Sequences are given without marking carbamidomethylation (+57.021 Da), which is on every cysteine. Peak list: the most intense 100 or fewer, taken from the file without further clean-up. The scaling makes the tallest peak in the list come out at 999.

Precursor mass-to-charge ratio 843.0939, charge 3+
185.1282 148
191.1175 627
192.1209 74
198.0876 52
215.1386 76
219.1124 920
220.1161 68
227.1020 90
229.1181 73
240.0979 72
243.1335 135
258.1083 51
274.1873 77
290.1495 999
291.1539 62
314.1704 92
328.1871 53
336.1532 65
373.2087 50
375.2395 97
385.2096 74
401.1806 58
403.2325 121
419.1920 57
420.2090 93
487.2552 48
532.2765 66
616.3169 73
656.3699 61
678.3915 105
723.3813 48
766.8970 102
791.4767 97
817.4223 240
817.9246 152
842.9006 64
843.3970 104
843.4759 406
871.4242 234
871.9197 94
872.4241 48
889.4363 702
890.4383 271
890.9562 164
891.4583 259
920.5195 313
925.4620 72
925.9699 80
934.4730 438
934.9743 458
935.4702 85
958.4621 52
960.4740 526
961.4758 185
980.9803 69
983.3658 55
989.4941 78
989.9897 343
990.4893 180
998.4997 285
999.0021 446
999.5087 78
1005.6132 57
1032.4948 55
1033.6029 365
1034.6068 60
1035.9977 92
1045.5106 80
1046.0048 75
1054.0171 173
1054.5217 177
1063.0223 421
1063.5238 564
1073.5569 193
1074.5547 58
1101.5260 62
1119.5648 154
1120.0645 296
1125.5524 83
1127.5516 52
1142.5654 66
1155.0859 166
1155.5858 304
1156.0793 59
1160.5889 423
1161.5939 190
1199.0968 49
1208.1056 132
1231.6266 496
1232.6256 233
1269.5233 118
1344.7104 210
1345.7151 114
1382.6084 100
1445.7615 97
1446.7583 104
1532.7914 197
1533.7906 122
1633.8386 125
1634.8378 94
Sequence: AFALEQSFTSTLASLAPSRESGEK
P(correct): 99%
Competing matches: none found
Modified residues: none
Chemical formula: C110H175N29O39
Calculated monoisotopic mass: 2526.2602 Da
Mass error: -0.1 ppm
Bonds covered: 16 of 23
From protein: MICOS complex subunit (CTHT_0053080, G0SDV0)
Taxon: Chaetomium thermophilum
Precursor neutral mass: 2526.260 Da
Ion assignments: 420.2090 [y4+]; 889.4363 [y8+]; 960.4740 [y9+]; 1073.5569 [y10+]; 1160.5889 [y11+]; 1231.6266 [y12+]; 616.3169 [y12++]; 1344.7104 [y13+]; 1445.7615 [y14+]; 723.3813 [y14++]; 1532.7914 [y15+]; 766.8970 [y15++]; 1633.8386 [y16+]; 817.4223 [y16++]; 890.9562 [y17++]; 934.4730 [y18++]; 998.4997 [y19++]; 1063.0223 [y20++]; 1119.5648 [y21++]; 1155.0859 [y22++]; 219.1124 [b2+]; 290.1495 [b3+]; 403.2325 [b4+]; 532.2765 [b5+]; 871.4242 [y8-H2O+]; 925.4620 [y18-H2O++]; 989.4941 [y19-H2O++]; 989.9897 [y19-NH3++]; 1054.0171 [y20-H2O++]; 191.1175 [a2+]; 375.2395 [a4+]; 185.1282 [int(AL)]; 215.1386 [int(TL)]; 240.0979 [int(EQ-H2O)]; 243.1335 [int(LE)]; 258.1083 [int(EQ)]; 314.1704 [int(ALE)]; 336.1532 [int(SFT)]; 373.2087 [int(STLA)]; 192.1209 [a2+ isotope]; 220.1161 [b2+ isotope]; 291.1539 [b3+ isotope]; 817.9246 [y16++ isotope]; 872.4241 [y8-H2O+ isotope]; 890.4383 [y8+ isotope]; 891.4583 [y17++ isotope]; 925.9699 [y18-H2O++ isotope]; 934.9743 [y18++ isotope]; 935.4702 [y18++ 2nd isotope]; 961.4758 [y9+ isotope]; 990.4893 [y19-NH3++ isotope]; 999.0021 [y19++ isotope]; 999.5087 [y19++ 2nd isotope]; 1054.5217 [y20-H2O++ isotope]; 1063.5238 [y20++ isotope]; 1074.5547 [y10+ isotope]; 1120.0645 [y21++ isotope]; 1155.5858 [y22++ isotope]; 1156.0793 [y22++ 2nd isotope]; 1161.5939 [y11+ isotope]; 1232.6256 [y12+ isotope]; 1345.7151 [y13+ isotope]; 1446.7583 [y14+ isotope]; 1533.7906 [y15+ isotope]; 1634.8378 [y16+ isotope]

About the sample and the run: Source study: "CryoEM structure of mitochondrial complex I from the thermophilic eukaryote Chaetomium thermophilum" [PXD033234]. Organism(s): Thermochaetoides thermophila. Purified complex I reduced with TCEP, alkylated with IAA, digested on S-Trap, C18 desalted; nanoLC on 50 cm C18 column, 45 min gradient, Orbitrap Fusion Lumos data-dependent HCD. Sample details: material: purified mitochondrial complex I. Digestion enzyme: trypsin. The fragmentation method was HCD, and the measurements were made on Orbitrap Fusion Lumos.